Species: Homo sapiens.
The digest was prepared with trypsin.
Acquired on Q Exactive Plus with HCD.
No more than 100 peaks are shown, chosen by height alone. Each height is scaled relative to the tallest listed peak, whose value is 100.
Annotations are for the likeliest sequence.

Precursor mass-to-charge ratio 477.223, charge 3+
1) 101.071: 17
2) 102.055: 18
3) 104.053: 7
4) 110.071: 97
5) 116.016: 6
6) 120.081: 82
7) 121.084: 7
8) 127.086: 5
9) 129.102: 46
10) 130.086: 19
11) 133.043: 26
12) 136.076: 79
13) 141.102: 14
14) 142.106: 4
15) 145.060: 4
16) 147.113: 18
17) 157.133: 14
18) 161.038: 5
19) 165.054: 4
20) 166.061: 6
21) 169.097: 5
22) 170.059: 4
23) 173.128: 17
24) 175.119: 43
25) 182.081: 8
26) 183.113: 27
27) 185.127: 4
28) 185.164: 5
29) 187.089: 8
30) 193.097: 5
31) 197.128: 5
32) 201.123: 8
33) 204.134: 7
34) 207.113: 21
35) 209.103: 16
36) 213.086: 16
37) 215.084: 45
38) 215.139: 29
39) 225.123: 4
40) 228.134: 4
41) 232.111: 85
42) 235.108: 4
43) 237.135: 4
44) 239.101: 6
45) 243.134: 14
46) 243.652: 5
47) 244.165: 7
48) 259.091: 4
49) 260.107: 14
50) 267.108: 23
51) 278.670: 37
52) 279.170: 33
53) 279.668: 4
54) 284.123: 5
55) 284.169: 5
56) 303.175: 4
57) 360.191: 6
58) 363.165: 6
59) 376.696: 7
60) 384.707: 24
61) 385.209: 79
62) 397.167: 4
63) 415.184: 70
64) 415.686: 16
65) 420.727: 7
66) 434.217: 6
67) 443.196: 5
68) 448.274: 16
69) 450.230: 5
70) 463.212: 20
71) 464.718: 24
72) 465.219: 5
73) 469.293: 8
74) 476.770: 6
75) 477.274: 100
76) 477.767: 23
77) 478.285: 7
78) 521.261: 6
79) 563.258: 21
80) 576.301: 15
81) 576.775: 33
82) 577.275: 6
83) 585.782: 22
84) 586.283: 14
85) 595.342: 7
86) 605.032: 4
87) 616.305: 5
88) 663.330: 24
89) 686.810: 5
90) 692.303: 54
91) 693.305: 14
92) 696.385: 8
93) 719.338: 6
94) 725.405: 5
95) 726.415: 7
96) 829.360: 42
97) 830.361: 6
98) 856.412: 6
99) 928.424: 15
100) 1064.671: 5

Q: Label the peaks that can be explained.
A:
101.071  imm(Q)
102.055  imm(E)
104.053  imm(M)
110.071  imm(H)
133.043  a1
175.119  y1
209.103  y3-NH3 2+
232.111  a2
260.107  b2
303.175  y2
415.184  y6 2+
415.686  y6 2+ 13C
434.217  y3
464.718  y7 2+
465.219  y7 2+ 13C
521.261  y8 2+
563.258  y4
576.775  y9-H2O 2+
577.275  y9-H2O 2+ 13C
585.782  y9 2+
586.283  y9 2+ 13C
692.303  y5
693.305  y5 13C
829.360  y6
830.361  y6 13C
928.424  y7

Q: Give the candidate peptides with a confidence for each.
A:
- C[Carbamidomethyl]VELVHEEMQR, 0.99

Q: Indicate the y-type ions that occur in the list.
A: y1, y2, y3, y4, y5, y6, y7, y8 and y9.

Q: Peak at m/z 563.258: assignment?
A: Peak m/z 563.258 -> y4: the last 4 residues (EMQR), charge 1+.

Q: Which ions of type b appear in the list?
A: b2.